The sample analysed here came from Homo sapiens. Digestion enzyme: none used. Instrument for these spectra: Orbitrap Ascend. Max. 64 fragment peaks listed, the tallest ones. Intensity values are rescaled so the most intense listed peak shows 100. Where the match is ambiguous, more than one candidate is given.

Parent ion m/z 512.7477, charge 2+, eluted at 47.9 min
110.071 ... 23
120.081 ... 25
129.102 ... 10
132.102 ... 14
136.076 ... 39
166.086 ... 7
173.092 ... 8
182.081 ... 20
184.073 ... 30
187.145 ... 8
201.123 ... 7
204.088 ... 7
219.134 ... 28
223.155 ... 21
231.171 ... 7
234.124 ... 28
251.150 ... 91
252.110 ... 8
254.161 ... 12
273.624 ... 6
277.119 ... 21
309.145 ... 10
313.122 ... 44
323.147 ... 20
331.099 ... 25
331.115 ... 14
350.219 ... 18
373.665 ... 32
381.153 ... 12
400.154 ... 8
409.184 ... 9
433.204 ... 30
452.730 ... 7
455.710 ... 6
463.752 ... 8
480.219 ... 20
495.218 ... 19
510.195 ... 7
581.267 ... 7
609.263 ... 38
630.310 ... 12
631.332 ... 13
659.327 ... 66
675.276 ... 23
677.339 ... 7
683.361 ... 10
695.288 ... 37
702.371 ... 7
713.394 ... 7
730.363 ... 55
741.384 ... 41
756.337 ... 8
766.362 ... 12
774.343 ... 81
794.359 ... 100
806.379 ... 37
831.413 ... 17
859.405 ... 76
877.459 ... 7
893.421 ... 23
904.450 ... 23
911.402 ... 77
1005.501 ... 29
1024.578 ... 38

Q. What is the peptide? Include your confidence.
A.
* LHVGDHAEF, probability 99%

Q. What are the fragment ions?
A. imm(H) (110.071), imm(F) (120.081), y1 (166.086), a2 (223.155), b2 (251.150), y2-H2O (277.119), b3 (350.219), internal-GDHA (381.153), internal-HVGD (409.184), a6 (631.332), b6 (659.327), y6 (675.276), a7 (702.371), b7 (730.363), y7-H2O (756.337), y7 (774.343), a8 (831.413), b8 (859.405), y8 (911.402)

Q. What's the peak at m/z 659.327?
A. Ion b6 is the peak at m/z 659.327: the first 6 residues (LHVGDH), charge 1+.

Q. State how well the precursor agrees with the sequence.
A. Against the calculated m/z of 512.7460, the error is +3.4 ppm.

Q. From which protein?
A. Nuclear receptor coactivator 1 (NCOA1, Q15788), residues 160 to 168.

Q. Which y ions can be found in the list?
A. y1, y6, y7 and y8.